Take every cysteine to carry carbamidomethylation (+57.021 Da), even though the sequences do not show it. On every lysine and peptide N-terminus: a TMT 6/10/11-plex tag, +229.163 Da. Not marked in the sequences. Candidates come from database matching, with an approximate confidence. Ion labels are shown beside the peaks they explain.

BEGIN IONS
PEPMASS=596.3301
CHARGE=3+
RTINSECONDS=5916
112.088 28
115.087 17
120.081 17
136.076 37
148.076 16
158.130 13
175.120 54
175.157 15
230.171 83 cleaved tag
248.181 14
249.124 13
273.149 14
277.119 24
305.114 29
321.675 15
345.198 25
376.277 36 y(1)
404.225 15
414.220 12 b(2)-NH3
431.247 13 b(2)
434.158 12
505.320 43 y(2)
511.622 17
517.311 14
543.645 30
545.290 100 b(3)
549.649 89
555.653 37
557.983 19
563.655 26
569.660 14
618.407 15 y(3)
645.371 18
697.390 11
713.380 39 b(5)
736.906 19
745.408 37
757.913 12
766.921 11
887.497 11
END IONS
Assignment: NSNPALNDNLEK (prob. 0.99)
Modifications: only the fixed ones | Precursor error: +3.2 ppm | Intensity explained: 32% | Protein match: Chloride intracellular channel protein 1 (Clic1, Q9Z1Q5) | Protein positions: 120-131 | Neutral mass: 1785.968 Da | Order taken from the database: N1-S2, P4-A5, L6-N9

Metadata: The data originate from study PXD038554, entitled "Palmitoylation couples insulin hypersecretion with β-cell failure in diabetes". Sample origin: Mus musculus. Sample details: material: pancreatic islets; extract: acyl-RAC palmitoylated protein enrichment. Proteolysis was carried out with trypsin. Data acquired on Q Exactive HF.